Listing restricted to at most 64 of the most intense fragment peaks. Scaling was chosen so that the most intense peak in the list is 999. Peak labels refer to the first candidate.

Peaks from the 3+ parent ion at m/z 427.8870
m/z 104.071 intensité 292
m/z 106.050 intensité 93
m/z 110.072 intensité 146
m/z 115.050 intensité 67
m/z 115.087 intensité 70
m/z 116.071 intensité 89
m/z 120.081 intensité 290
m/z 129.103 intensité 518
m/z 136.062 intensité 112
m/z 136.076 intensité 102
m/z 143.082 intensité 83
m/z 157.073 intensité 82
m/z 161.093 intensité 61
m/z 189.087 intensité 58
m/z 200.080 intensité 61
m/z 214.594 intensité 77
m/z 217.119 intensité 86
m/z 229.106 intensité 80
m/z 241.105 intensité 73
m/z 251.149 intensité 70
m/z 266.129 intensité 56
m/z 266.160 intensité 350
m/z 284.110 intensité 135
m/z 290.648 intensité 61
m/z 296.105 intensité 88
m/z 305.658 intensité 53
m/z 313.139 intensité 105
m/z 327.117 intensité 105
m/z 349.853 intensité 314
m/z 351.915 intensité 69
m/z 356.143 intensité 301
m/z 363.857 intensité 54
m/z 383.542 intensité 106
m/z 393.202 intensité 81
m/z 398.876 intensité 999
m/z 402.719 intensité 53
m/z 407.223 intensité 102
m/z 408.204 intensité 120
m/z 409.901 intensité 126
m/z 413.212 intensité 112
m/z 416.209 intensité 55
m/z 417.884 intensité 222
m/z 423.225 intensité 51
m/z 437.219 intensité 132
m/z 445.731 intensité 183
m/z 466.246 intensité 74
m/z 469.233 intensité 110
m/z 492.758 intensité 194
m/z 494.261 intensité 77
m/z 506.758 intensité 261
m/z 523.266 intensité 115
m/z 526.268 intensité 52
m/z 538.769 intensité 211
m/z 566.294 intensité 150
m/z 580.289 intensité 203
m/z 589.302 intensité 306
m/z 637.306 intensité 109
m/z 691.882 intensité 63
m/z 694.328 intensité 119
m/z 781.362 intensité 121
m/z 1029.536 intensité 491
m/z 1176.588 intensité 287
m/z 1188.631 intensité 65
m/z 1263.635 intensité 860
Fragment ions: 106.050 -> y1 +S; 466.246 -> y4 +GRF; 523.266 -> y5 +G; 580.289 -> y6 +G; 290.648 -> y6(2+); 637.306 -> y7 +G; 694.328 -> y8 +G; 781.362 -> y9 +S; 469.233 -> y10(2+) +R; 398.876 -> y12(3+) +TR; 189.087 -> b2 +ST; 251.149 -> b4(2+) +RR; 437.219 -> b10(2+); 1029.536 -> b11 +R; 1176.588 -> b12 +F; 538.769 -> y11-17(2+); 589.302 -> y12-17(2+); 506.758 -> b11-17(2+); 161.093 -> a2; 120.081 -> F immonium
Proposed peptide: STRRSGGGGGRFS (prob. 0.99)
Modified residues: none; Chemical formula: C50H84N22O18; Calculated monoisotopic mass: 1280.6334 Da; Matched intensity: 40%; Bond coverage: 12 of 12; Source protein: Keratin, type II cytoskeletal 1 (KRT1, P04264); Residues: 35-47; Taxon: Homo sapiens; Residues the ladder does not order: none

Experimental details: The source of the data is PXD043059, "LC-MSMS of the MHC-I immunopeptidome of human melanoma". Derived from Homo sapiens. Sample details: extract: MHC class I immunoprecipitated peptides. Digestion enzyme: none used. The mass spectrometer used for acquisition was orbitrap.